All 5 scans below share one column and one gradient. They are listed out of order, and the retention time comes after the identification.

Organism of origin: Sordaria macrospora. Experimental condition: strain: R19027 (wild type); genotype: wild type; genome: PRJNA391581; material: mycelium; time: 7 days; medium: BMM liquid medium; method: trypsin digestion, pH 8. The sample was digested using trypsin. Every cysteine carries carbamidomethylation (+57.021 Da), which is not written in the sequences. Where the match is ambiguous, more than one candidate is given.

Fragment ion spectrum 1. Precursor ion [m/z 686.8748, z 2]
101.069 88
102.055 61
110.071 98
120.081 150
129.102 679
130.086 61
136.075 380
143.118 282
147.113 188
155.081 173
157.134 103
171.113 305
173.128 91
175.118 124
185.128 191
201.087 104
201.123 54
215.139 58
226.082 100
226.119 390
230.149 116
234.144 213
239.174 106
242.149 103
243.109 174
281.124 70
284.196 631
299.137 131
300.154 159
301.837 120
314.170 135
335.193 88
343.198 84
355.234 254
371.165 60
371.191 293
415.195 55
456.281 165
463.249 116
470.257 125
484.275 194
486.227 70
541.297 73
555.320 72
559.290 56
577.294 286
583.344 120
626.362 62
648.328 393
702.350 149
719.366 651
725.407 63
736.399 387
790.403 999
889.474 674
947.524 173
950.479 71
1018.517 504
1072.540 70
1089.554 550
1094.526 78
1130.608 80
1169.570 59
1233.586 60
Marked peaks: {"234.144": "y2", "335.193": "y3", "463.249": "y4", "577.294": "y5", "648.328": "y6", "719.366": "y7", "790.403": "y8", "889.474": "y9", "1018.517": "y10", "1089.554": "y11", "171.113": "b2", "284.196": "b3", "355.234": "b4", "484.275": "b5", "583.344": "b6", "559.290": "y5-H2O", "702.350": "y7-NH3", "143.118": "a2", "456.281": "a5", "157.134": "internal IA-CO", "185.128": "internal IA", "201.087": "internal AE", "230.149": "internal TK", "242.149": "internal VAA", "243.109": "internal NQ", "300.154": "internal AEV", "314.170": "internal IAE", "371.191": "internal AEVA", "415.195": "internal ANQT", "101.069": "Q immonium", "102.055": "E immonium"}
First choice: GLIAEVAAANQTKS [99%]
Retention time: 41.0 min

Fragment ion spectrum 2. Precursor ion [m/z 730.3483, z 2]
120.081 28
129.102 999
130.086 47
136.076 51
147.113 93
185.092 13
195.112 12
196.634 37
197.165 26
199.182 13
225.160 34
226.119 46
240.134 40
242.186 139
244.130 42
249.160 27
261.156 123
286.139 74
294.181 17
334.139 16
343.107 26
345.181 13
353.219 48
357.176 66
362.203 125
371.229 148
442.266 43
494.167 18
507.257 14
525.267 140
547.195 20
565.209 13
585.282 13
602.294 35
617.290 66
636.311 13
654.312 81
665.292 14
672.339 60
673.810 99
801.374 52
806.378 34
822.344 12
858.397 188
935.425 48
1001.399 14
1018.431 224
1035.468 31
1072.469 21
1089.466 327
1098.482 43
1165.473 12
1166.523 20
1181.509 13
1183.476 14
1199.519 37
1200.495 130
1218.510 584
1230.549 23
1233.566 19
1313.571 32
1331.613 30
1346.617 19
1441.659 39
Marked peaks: {"147.113": "y1", "261.156": "y2", "362.203": "y3", "525.267": "y4", "654.312": "y5", "801.374": "y6", "858.397": "y7", "1018.431": "y8", "1089.466": "y9", "1218.510": "y10", "1346.617": "y11", "673.810": "y11²⁺", "242.186": "b2", "371.229": "b3", "442.266": "b4", "602.294": "b5", "806.378": "b7", "935.425": "b8", "1098.482": "b9", "1313.571": "b11", "129.102": "y1-H2O", "130.086": "y1-NH3", "244.130": "y2-NH3", "345.181": "y3-NH3", "507.257": "y4-H2O", "1001.399": "y8-NH3", "1200.495": "y10-H2O", "665.292": "y11-NH3²⁺", "225.160": "b2-NH3", "353.219": "b3-H2O", "334.139": "internal GFE", "494.167": "internal CGFE", "120.081": "F immonium", "136.076": "Y immonium"}
First choice: LKEACGFEYTNK [99%]
Retention time: 18.3 min

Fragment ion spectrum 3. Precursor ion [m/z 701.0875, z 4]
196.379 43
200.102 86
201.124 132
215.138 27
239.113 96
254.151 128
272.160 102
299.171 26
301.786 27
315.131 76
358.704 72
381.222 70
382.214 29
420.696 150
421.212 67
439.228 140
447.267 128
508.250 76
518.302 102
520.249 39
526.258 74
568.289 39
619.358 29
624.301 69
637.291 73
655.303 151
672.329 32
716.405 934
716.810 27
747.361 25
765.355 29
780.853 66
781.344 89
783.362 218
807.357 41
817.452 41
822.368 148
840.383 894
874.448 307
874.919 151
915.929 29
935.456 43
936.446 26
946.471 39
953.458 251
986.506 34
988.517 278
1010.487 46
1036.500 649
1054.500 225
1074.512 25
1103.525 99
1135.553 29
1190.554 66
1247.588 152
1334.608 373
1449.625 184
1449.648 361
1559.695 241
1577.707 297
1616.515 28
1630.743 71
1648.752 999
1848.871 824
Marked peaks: {"447.267": "y4", "518.302": "y5", "619.358": "y6", "716.405": "y7", "358.704": "y7²⁺", "817.452": "y8", "988.517": "y10", "1103.525": "y11", "1190.554": "y12", "1247.588": "y13", "624.301": "y13²⁺", "1334.608": "y14", "1449.648": "y15", "1577.707": "y16", "1648.752": "y17", "1848.871": "y19", "239.113": "b2", "439.228": "b4", "526.258": "b5", "655.303": "b6", "783.362": "b7", "840.383": "b8", "420.696": "b8²⁺", "953.458": "b9", "1054.500": "b10", "716.810": "y15-NH3²⁺", "1559.695": "y16-H2O", "780.853": "y16-NH3²⁺", "1630.743": "y17-H2O", "915.929": "y19-H2O²⁺", "421.212": "b4-H2O", "508.250": "b5-H2O", "637.291": "b6-H2O", "765.355": "b7-H2O", "822.368": "b8-H2O", "935.456": "b9-H2O", "936.446": "b9-NH3", "1036.500": "b10-H2O", "1135.553": "b11-H2O", "568.289": "b11-H2O²⁺", "200.102": "internal AQ", "201.124": "internal SI", "215.138": "internal IT", "254.151": "internal GIT-H2O", "272.160": "internal GIT", "299.171": "internal QGI", "315.131": "internal EQG"}
First choice: HTSISEQGITVAQDSGSDNGTPTAGSKR [99%]
Retention time: 24.4 min

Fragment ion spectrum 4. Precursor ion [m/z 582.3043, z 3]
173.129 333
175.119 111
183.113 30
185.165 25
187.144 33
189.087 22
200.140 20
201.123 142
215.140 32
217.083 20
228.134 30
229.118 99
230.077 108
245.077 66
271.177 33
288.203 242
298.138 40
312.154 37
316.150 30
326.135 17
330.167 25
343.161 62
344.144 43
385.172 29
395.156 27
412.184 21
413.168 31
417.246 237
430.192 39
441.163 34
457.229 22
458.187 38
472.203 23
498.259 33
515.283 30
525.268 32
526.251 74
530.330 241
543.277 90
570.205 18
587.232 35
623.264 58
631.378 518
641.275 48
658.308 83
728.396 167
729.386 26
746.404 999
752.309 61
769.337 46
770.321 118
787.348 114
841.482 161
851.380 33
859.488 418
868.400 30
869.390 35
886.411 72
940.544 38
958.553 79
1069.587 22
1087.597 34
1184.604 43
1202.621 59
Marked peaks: {"175.119": "y1", "288.203": "y2", "417.246": "y3", "530.330": "y4", "631.378": "y5", "746.404": "y6", "859.488": "y7", "958.553": "y8", "1087.597": "y9", "1202.621": "y10", "201.123": "b2", "316.150": "b3", "430.192": "b4", "543.277": "b5", "658.308": "b6", "787.348": "b7", "886.411": "b8", "271.177": "y2-NH3", "728.396": "y6-H2O", "841.482": "y7-H2O", "940.544": "y8-H2O", "1069.587": "y9-H2O", "183.113": "b2-H2O", "298.138": "b3-H2O", "412.184": "b4-H2O", "413.168": "b4-NH3", "525.268": "b5-H2O", "526.251": "b5-NH3", "641.275": "b6-NH3", "769.337": "b7-H2O", "770.321": "b7-NH3", "868.400": "b8-H2O", "869.390": "b8-NH3", "173.129": "a2", "515.283": "a5", "187.144": "internal TL-CO", "189.087": "internal DT-CO", "200.140": "internal NL-CO", "215.140": "internal TL", "217.083": "internal DT", "228.134": "internal NL", "229.118": "internal LD", "230.077": "internal DN", "245.077": "internal DE", "312.154": "internal LDT-H2O", "326.135": "internal DEV-H2O", "330.167": "internal LDT", "343.161": "internal LDN", "344.144": "internal DEV", "457.229": "internal LDEV", "458.187": "internal DNLD", "472.203": "internal NLDE"}
First choice: SLDNLDEVLDTLELR [99%]
Retention time: 98.6 min

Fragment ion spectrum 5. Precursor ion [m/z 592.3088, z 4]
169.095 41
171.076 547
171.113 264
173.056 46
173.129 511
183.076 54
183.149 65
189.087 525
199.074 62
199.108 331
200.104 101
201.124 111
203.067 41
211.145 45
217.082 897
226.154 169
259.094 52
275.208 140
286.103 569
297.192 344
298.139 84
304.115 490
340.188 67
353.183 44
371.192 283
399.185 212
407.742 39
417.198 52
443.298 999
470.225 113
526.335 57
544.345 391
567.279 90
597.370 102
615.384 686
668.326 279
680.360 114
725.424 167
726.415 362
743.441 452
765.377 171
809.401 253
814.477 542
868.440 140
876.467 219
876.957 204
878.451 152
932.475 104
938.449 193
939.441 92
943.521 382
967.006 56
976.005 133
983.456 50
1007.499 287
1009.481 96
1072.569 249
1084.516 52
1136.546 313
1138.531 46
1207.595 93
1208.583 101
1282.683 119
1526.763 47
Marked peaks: {"275.208": "y2", "443.298": "y4", "544.345": "y5", "615.384": "y6", "743.441": "y7", "814.477": "y8", "407.742": "y8²⁺", "943.521": "y9", "1072.569": "y10", "1526.763": "y14", "876.467": "y16²⁺", "217.082": "b2", "304.115": "b3", "417.198": "b4", "1084.516": "b10", "526.335": "y5-H2O", "597.370": "y6-H2O", "725.424": "y7-H2O", "726.415": "y7-NH3", "967.006": "y18-NH3²⁺", "199.074": "b2-H2O", "286.103": "b3-H2O", "399.185": "b4-H2O", "938.449": "b9-NH3", "189.087": "a2", "169.095": "internal PA", "171.113": "internal PT-CO", "173.129": "internal SL-CO", "183.149": "internal LP-CO", "199.108": "internal PT", "200.104": "internal AQ", "201.124": "internal SL", "203.067": "internal DS", "211.145": "internal LP", "226.154": "internal PK", "259.094": "internal EE", "297.192": "internal PAK", "340.188": "internal EPL", "470.225": "internal PKDE", "567.279": "internal PKDEP", "668.326": "internal PTPKDE", "680.360": "internal PKDEPL"}
First choice: TDSLPTPKDEPLEEAQATPAKK [99%]
Retention time: 32.6 min